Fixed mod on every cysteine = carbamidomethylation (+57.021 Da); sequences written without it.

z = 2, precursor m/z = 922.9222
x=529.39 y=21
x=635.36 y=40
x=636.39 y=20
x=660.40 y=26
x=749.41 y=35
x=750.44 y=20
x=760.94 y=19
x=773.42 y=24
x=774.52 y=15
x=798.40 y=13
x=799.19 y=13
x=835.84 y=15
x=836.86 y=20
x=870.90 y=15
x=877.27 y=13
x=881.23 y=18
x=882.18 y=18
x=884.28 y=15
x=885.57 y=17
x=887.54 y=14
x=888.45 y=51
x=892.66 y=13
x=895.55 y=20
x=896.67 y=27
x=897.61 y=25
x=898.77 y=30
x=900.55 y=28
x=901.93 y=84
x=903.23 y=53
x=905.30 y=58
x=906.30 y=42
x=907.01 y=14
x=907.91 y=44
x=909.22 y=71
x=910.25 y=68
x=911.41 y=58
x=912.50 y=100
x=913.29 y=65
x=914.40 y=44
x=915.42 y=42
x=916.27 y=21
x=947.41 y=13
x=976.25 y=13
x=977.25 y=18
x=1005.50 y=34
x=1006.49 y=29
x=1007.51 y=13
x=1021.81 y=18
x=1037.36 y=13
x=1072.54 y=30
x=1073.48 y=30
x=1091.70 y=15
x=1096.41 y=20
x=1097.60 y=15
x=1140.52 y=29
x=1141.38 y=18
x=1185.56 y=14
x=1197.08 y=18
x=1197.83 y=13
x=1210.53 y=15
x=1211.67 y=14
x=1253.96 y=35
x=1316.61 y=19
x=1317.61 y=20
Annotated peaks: 912.50 = y(7); 635.36 = y(5); 749.41 = y(6); 1072.54 = y(8); 660.40 = b(5); 773.42 = b(6); 529.39 = b(4); 750.44 = y(6) M+1; 636.39 = y(5) M+1; 1317.61 = y(10) M+1; 1316.61 = y(10); 774.52 = b(6) M+1; 1210.53 = b(9); 1211.67 = b(9) M+1; 1185.56 = y(9)
Plausible peptides:
- (carb)-MQLIMLCYNPDFEK	high
PTMs: carbamylation on the N-terminus
Calculated monoisotopic mass: 1843.8307 Da
Matched intensity: 23%
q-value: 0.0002
Source protein: Glutathione S-transferase Mu 1 (Gstm1, P10649)
Residues: 109-122
Organism: Mus musculus
Observed mass: 1843.830 Da
Residues the ladder does not order: M1-I4, P10-K14

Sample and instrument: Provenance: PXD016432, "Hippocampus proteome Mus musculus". The biological source of the sample is Mus musculus. Cleavage enzyme: trypsin. Run on Orbitrap Fusion ETD, fragmented with CID. Fragments were measured at unit resolution, so match them within 0.5 m/z.